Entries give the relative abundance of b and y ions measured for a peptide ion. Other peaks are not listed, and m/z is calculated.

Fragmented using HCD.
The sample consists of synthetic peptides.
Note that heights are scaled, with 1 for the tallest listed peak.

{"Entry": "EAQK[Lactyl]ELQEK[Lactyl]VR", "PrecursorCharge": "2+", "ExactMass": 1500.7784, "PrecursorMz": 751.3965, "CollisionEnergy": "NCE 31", "peaks": [[175.119, 1.00, "y1"], [201.087, 0.17, "b2"], [274.187, 0.06, "y2"], [329.146, 0.08, "b3"], [386.198, 0.05, "b6++"], [474.303, 0.02, "y3"], [529.262, 0.11, "b4"], [603.346, 0.14, "y4"], [658.304, 0.06, "b5"], [664.341, 0.10, "b10++"], [686.875, 0.01, "y10++"], [731.405, 0.24, "y5"], [844.489, 0.25, "y6"], [973.531, 0.30, "y7"], [1173.647, 0.17, "y8"], [1301.706, 0.02, "y9"]]}

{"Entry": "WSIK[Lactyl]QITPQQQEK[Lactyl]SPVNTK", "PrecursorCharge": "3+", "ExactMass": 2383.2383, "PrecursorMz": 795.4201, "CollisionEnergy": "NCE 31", "peaks": [[147.113, 0.50, "y1"], [248.160, 0.34, "y2"], [274.119, 0.13, "b2"], [279.666, 0.03, "y5++"], [323.182, 0.04, "y6++"], [358.192, 0.27, "b5++"], [362.203, 0.56, "y3"], [387.203, 0.23, "b3"], [414.734, 0.01, "b6++"], [423.240, 0.05, "y7++"], [461.272, 0.07, "y4"], [465.258, 0.02, "b7++"], [487.761, 0.04, "y8++"], [551.791, 0.03, "y9++"], [558.325, 0.69, "y5"], [587.319, 0.24, "b4"], [615.820, 0.07, "y10++"], [645.357, 0.82, "y6"], [705.872, 0.02, "b11++"], [715.377, 0.15, "b5"], [728.376, 1.00, "y12++"], [770.394, 0.02, "b12++"], [778.899, 0.30, "y13++"], [828.461, 0.23, "b6"], [845.473, 0.51, "y7"], [929.509, 0.10, "b7"], [962.494, 0.17, "b15++"], [974.515, 0.41, "y8"], [1026.562, 0.02, "b8"], [1056.071, 0.02, "y17++"], [1069.050, 0.03, "b17++"], [1102.574, 0.14, "y9"], [1119.574, 0.03, "b18++"], [1154.620, 0.07, "b9"], [1230.632, 0.11, "y10"], [1358.691, 0.03, "y11"], [1410.738, 0.01, "b11"], [1455.744, 0.06, "y12"], [1556.792, 0.01, "y13"]]}

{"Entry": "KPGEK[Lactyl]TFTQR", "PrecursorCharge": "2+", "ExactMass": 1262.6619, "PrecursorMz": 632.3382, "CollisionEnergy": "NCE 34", "peaks": [[175.119, 0.12, "y1"], [226.155, 0.14, "b2"], [283.176, 0.01, "b3"], [303.178, 0.03, "y2"], [404.225, 0.05, "y3"], [412.219, 0.02, "b4"], [426.732, 0.01, "y6++"], [551.294, 0.09, "y4"], [568.291, 1.00, "y9++"], [612.335, 0.02, "b5"], [652.341, 0.17, "y5"], [713.383, 0.01, "b6"], [852.457, 0.17, "y6"], [860.451, 0.02, "b7"], [961.499, 0.02, "b8"], [981.500, 0.12, "y7"], [1038.521, 0.57, "y8"], [1089.557, 0.02, "b9"], [1135.574, 0.80, "y9"]]}

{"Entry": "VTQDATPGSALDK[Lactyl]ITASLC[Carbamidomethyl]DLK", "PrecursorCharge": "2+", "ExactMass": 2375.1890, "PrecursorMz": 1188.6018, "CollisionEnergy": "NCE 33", "peaks": [[147.113, 0.65, "y1"], [201.123, 0.67, "b2"], [260.197, 0.64, "y2"], [329.182, 0.42, "b3"], [375.224, 0.28, "y3"], [444.209, 0.34, "b4"], [515.246, 0.29, "b5"], [616.294, 0.28, "b6"], [735.378, 1.00, "b14++"], [1335.682, 0.82, "y11"]]}

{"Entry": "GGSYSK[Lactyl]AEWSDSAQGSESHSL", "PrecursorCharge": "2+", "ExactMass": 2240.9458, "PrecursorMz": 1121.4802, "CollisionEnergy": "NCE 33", "peaks": [[110.071, 0.24, "imm. H"], [356.193, 0.71, "y3"], [443.225, 0.30, "y4"], [716.321, 1.00, "y7"], [915.417, 0.44, "y9"], [1002.449, 0.81, "y10"], [1117.476, 0.33, "y11"], [1204.508, 0.99, "y12"], [1390.587, 0.54, "y13"], [1590.667, 0.37, "y15"]]}

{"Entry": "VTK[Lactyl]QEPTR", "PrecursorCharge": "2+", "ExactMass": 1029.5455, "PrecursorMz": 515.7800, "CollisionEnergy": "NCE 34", "peaks": [[175.119, 0.09, "y1"], [201.123, 0.15, "b2"], [276.167, 0.02, "y2"], [315.664, 0.01, "y5++"], [373.219, 0.55, "y3"], [401.239, 0.04, "b3"], [415.722, 0.24, "y6++"], [466.246, 0.25, "y7++"], [502.262, 0.42, "y4"], [529.298, 0.02, "b4"], [630.321, 1.00, "y5"], [658.341, 0.02, "b5"], [830.437, 0.91, "y6"], [931.484, 0.43, "y7"]]}

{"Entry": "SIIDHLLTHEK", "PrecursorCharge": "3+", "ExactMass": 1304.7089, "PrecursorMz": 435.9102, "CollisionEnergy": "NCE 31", "peaks": [[147.113, 0.58, "y1"], [201.123, 0.37, "b2"], [276.155, 0.21, "y2"], [314.177, 0.08, "y5++"], [340.192, 0.02, "b6++"], [370.719, 0.03, "y6++"], [413.214, 0.33, "y3"], [429.234, 0.06, "b4"], [439.248, 0.65, "y7++"], [496.762, 0.42, "y8++"], [514.262, 0.22, "y4"], [515.788, 0.01, "b9++"], [553.304, 1.00, "y9++"], [609.846, 0.10, "y10++"], [627.346, 0.38, "y5"], [679.377, 0.07, "b6"], [740.430, 0.35, "y6"], [877.489, 0.08, "y7"], [992.516, 0.06, "y8"], [1030.568, 0.01, "b9"]]}

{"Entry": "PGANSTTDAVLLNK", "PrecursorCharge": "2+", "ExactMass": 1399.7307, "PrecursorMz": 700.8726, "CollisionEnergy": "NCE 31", "peaks": [[147.113, 0.56, "y1"], [155.081, 0.45, "b2"], [226.119, 0.61, "b3"], [261.156, 1.00, "y2"], [340.162, 0.70, "b4"], [374.240, 0.48, "y3"], [427.194, 0.11, "b5"], [437.256, 0.04, "y8++"], [487.324, 0.22, "y4"], [528.241, 0.01, "b6"], [586.392, 0.18, "y5"], [629.289, 0.05, "b7"], [652.346, 0.06, "y13++"], [657.429, 0.21, "y6"], [744.316, 0.03, "b8"], [772.456, 0.02, "y7"], [815.353, 0.58, "b9"], [873.504, 0.19, "y8"], [914.421, 0.22, "b10"], [974.552, 0.14, "y9"], [1027.505, 0.33, "b11"], [1061.584, 0.13, "y10"], [1140.589, 0.02, "b12"], [1175.627, 0.03, "y11"], [1254.632, 0.23, "b13"], [1303.685, 0.29, "y13"]]}